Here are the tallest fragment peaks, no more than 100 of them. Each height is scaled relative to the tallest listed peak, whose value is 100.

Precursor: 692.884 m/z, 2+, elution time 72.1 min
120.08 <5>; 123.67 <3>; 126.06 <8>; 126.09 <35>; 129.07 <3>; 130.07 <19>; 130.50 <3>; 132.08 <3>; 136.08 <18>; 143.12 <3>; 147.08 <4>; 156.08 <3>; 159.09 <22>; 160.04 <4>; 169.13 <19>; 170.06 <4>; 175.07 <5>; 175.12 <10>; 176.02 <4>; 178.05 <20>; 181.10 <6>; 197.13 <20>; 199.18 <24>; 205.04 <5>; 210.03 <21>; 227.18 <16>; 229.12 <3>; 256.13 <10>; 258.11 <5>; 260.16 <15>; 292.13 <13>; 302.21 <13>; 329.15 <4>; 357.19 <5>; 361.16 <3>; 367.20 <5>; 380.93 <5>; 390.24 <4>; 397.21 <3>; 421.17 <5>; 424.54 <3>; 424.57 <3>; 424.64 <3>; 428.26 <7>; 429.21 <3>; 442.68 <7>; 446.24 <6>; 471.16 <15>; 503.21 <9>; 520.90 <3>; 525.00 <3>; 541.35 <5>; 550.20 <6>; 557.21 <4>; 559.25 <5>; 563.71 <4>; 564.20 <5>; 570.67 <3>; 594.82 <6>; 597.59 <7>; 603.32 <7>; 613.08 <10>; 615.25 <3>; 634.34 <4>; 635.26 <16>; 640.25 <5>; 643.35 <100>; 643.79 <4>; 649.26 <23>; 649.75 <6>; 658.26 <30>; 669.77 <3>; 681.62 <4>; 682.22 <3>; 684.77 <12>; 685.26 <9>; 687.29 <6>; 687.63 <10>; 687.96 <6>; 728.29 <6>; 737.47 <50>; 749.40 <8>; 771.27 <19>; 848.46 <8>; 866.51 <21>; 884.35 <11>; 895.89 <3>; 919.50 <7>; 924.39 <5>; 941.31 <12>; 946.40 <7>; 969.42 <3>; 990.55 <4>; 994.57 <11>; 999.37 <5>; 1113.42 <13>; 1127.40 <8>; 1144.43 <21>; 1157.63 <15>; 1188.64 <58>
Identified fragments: y(1) +R 175.12, y(6) 749.40, y(7) +V 848.46, y(8) +A 919.50, y(9) +A 990.55, y(11) +PT 1188.64, y(11)^2 594.82, y(12)^2 +P 643.35, b(2) +VP 197.13, y(12)-H2O^2 634.34, a(2) 169.13, internal-PPTA 367.20, internal-AQVF 446.24, imm(F) 120.08
Rank 1: VPPTAAVAQVFER, probability 99%
Bond coverage: 7 of 12
Protein match: AT-rich interactive domain-containing protein 3B (ARID3B, Q8IVW6)
Observed mass: 1383.753 Da

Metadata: The material is from Homo sapiens. Conditions of this sample: strain: NB4; material: cells; extract: neutravidin pulldown of biotinylated proteins; method: BioID, label-free DDA, Q Exactive HF-X. Proteolysis: trypsin. Ions fragmented via HCD.